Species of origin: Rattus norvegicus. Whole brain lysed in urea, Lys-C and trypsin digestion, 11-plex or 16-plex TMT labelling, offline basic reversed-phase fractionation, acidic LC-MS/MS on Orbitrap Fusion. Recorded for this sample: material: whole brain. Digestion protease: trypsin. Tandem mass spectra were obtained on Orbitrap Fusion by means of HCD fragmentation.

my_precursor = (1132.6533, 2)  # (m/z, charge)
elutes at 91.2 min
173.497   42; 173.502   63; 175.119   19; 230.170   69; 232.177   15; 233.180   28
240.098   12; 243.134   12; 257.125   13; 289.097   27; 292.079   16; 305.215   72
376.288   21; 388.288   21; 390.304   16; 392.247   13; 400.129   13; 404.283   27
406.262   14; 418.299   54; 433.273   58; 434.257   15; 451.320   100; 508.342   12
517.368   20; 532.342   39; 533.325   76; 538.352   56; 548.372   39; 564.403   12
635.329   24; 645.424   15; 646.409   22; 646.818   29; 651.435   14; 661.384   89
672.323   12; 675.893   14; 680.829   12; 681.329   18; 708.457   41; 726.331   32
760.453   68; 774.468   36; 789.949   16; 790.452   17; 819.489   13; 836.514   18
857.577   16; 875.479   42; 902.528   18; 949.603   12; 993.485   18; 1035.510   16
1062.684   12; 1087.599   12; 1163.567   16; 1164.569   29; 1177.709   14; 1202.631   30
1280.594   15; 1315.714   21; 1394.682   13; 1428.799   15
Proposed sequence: [TMTpro]-LDLQQGQDLLQGLSK[TMTpro] (very high, 99%)
Molecular formula: C87[13C]14H172N22[15N]4O31 | Precursor mass error: -5.0 ppm | Intensity explained: 37% | Cleavages seen: 13 of 14 | From protein: RNA helicase (Mov10, A6K3P8) | Residues: 954-968 | Organism: Rattus norvegicus | Observed mass: 2263.292 Da | Order not shown by the fragments: G6-Q7
What each peak is:
y1: 451.320
y2: 538.352
y3: 651.435
y4: 708.457
y5: 836.514
y6: 949.603
y7: 1062.684
y8: 1177.709
b1: 418.299
b2: 533.325
b3: 646.409
b4: 774.468
b5: 902.528
b7: 1087.599
b8: 1202.631
b9: 1315.714
b10: 1428.799
y5-NH3: 819.489
a1: 390.304
whole tag: 305.215
Looks chimeric with: [TMTpro]-QVEVDC[Carbamidomethyl]QQC[Carbamidomethyl]MLEILDTAGTEQFTAM[Oxidation]R [z=3] - y1 175.119, b2 532.342, b3 661.384, b4 760.453, b5 875.479, b6 1035.510, b7 1163.567